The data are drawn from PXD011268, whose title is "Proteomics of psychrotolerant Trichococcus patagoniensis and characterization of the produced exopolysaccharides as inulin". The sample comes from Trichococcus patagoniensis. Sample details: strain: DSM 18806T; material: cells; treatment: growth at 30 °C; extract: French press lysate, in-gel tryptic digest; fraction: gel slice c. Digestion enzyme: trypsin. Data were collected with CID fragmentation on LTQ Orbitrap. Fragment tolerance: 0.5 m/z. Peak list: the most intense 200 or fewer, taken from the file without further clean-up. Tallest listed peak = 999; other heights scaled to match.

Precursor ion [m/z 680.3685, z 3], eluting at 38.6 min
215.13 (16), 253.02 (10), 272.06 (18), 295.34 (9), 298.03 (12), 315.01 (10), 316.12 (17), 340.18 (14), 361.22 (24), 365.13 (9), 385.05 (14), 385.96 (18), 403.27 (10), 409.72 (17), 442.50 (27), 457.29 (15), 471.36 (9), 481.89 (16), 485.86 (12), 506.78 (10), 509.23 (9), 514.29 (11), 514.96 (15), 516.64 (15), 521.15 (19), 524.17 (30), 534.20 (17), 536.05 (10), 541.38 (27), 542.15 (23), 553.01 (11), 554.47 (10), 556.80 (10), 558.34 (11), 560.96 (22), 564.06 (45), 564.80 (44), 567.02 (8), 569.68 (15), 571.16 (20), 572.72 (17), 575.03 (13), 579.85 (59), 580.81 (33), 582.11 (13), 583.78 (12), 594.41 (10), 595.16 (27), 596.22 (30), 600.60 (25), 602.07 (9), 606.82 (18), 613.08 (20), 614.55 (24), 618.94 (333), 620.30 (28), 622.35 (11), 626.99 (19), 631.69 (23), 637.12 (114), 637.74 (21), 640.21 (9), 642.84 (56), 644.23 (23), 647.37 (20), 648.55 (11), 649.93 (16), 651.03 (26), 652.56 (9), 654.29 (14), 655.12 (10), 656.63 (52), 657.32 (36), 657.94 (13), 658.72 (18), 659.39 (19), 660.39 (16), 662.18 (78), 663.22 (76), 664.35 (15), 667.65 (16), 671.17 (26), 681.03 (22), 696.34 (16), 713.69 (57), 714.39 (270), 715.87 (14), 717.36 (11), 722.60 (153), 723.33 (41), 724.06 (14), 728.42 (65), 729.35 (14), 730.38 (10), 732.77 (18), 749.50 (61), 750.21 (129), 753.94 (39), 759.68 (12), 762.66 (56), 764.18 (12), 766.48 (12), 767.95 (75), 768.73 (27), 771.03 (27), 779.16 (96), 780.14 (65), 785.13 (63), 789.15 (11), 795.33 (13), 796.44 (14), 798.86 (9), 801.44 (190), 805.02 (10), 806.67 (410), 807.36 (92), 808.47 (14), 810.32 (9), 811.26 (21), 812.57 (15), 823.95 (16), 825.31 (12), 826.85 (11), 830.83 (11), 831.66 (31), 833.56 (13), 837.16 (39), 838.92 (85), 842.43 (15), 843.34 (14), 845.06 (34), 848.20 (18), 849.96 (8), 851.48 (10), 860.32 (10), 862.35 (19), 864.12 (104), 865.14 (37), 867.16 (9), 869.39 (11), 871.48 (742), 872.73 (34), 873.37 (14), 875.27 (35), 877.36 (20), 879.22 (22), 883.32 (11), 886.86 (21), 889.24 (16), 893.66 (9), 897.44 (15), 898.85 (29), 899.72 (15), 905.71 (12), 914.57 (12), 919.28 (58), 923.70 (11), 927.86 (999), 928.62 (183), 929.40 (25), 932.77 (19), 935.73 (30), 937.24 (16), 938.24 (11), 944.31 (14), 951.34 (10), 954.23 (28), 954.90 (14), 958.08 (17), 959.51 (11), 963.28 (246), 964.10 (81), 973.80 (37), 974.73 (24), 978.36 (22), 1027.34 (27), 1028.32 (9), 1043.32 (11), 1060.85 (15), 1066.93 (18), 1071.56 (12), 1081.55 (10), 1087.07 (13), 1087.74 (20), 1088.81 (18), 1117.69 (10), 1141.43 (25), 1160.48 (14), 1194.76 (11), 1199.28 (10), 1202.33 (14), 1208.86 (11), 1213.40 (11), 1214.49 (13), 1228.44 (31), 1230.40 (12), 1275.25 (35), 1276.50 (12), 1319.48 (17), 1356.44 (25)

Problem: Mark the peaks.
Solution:
714.39: y13^2+
750.21: y14^2+ +A
806.67: y15^2+ +N
871.48: y16^2+ +E
927.86: y17^2+ +I
618.94: y17^3+
963.28: y18^2+ +A
541.38: b5

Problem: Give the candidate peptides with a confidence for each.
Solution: IAIENAAQSYVIADASKFK, very strong